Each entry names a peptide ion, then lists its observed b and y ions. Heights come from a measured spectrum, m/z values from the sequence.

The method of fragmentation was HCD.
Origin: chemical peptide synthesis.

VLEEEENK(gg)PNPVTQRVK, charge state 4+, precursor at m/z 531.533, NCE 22
213.160/23 [b(2)] 342.202/2 [b(3)] 346.873/1 [y(9)+++] 414.259/4 [y(7)++] 465.600/2 [y(11)+++] 508.614/1 [y(12)+++]
519.806/24 [y(9)++] 543.259/2 [b(8)++] 551.629/2 [y(13)+++] 594.643/7 [y(14)+++] 600.288/1 [b(5)] 626.650/1 [b(15)+++]
631.389/10 [y(5)] 637.657/100 [y(15)+++] 648.807/6 [b(10)++] 675.352/56 [y(16)+++] 697.333/1 [b(11)++] 697.897/3 [y(11)++]
762.418/4 [y(12)++] 826.939/6 [y(13)++] 891.461/5 [y(14)++] 955.982/1 [y(15)++]

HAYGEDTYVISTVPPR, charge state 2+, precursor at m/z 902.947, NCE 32
175.119/6 [y(1)] 209.103/100 [b(2)] 369.224/31 [y(3)] 372.167/14 [b(3)] 558.231/6 [b(5)] 656.373/12 [y(6)]
673.258/5 [b(6)] 769.457/17 [y(7)] 868.525/12 [y(8)] 937.369/4 [b(8)] 1031.588/16 [y(9)] 1036.437/11 [b(9)]
1132.636/21 [y(10)] 1247.663/19 [y(11)] 1376.706/5 [y(12)] 1433.727/48 [y(13)] 1596.790/96 [y(14)] 1667.828/31 [y(15)]

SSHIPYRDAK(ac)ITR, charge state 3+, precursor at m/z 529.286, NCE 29
175.071/1 [b(2)] 175.119/1 [y(1)] 312.130/18 [b(3)] 425.214/5 [b(4)] 532.796/1 [y(8)++] 581.322/100 [y(9)++]
630.393/2 [y(5)] 637.864/31 [y(10)++] 706.394/9 [y(11)++] 745.420/1 [y(6)]

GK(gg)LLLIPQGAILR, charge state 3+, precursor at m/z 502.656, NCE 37
175.119/16 [y(1)] 288.203/5 [y(2)] 300.167/7 [b(2)] 377.732/38 [y(7)++] 401.287/5 [y(3)] 413.251/21 [b(3)]
472.324/5 [y(4)] 526.335/30 [b(4)] 529.346/73 [y(5)] 639.419/44 [b(5)] 657.404/49 [y(6)] 752.503/11 [b(6)]
754.457/100 [y(7)] 867.541/1 [y(8)]